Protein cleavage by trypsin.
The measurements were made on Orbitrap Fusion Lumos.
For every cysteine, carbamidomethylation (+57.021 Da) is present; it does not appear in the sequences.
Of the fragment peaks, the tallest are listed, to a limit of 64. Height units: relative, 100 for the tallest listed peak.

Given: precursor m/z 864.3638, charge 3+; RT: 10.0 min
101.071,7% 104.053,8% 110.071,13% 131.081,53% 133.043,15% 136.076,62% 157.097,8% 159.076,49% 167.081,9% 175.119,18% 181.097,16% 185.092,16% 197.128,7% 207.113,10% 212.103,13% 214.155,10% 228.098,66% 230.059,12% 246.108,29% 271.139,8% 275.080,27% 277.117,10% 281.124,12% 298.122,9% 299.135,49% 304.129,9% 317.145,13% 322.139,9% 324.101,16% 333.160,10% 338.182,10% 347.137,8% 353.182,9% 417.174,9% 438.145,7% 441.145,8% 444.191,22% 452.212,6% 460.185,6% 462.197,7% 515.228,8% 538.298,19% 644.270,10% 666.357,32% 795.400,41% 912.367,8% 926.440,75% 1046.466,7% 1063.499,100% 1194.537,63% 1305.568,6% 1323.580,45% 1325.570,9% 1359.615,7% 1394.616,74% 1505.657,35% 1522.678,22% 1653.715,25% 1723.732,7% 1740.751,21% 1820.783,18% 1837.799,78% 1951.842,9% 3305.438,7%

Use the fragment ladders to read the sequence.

Precursor m/z 864.3638, charge 3+, neutral mass 2590.070 Da.

The y ladder begins at 19.018 (water plus a proton) and is read from the C-terminus:
y1 175.119: +156.101 = R
y2 338.182: +163.063 = Y
y4 538.298: +200.116 = maybe L/I + S, or T + V; order not shown
y5 666.357: +128.059 = Q
y6 795.400: +129.043 = E
y7 926.440: +131.040 = M
y8 1063.499: +137.059 = H
y9 1194.537: +131.038 = M
y10 1323.580: +129.043 = E
y11 1394.616: +71.036 = A
y12 1522.678: +128.062 = Q
y13 1653.715: +131.037 = M
y14 1740.751: +87.036 = S
y15 1837.799: +97.048 = P
y16 1951.842: +114.043 = N
Gap from the last y ion to MH+: 639.23 = residues not identified by this step

We read the b series from the N-terminus, starting from a proton (1.007):
b2 159.076: +158.069 = maybe A + S, or G + T; order not shown
b3 246.108: +87.032 = S
b4 317.145: +71.037 = A

Across the two ladders, b 317.145 to the complement of y 1951.842: 323.10 = maybe C(+57.02) + Y; order not shown

The steps fix [158.069 Da]SA[323.10 Da]NPSMQAEMHMEQ[200.116 Da]YR, where a mass stands for residues that they leave open.

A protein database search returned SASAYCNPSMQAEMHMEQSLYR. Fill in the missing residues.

SA accounts for the 158.069 gap (calc. 158.069).
YC(+57.02) accounts for the 323.10 gap (calc. 323.094).
SL accounts for the 200.116 gap (calc. 200.116).
Whole peptide: calculated 2590.071 Da, measured 2590.070.

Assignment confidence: almost certain
Fragment ions:
- 101.07: immonium Q
- 104.05: immonium M
- 110.07: immonium H
- 131.08: a2
- 133.04: immonium C(cam)
- 136.08: immonium Y
- 157.10: internal-PS-CO
- 159.08: b2
- 167.08: internal-PS-H2O
- 175.12: y1
- 185.09: internal-PS
- 212.10: internal-NP
- 228.10: b3-H2O
- 246.11: b3
- 275.08: internal-CN
- 299.14: b4-H2O
- 304.13: internal-SAY-H2O
- 317.15: b4
- 322.14: internal-SAY
- 324.10: internal-YC
- 338.18: y2
- 347.14: internal-SMQ
- 438.15: internal-YCN
- 444.19: internal-PSMQ
- 460.19: internal-MQAE
- 462.20: b5-H2O
- 515.23: internal-PSMQA
- 538.30: y4
- 644.27: internal-PSMQAE
- 666.36: y5
- 795.40: y6
- 926.44: y7
- 1046.47: y8-NH3
- 1063.50: y8
- 1194.54: y9
- 1305.57: y10-H2O
- 1323.58: y10
- 1394.62: y11
- 1505.66: y12-NH3
- 1522.68: y12
- 1653.72: y13
- 1723.73: y14-NH3
- 1740.75: y14
- 1820.78: y15-NH3
- 1837.80: y15
- 1951.84: y16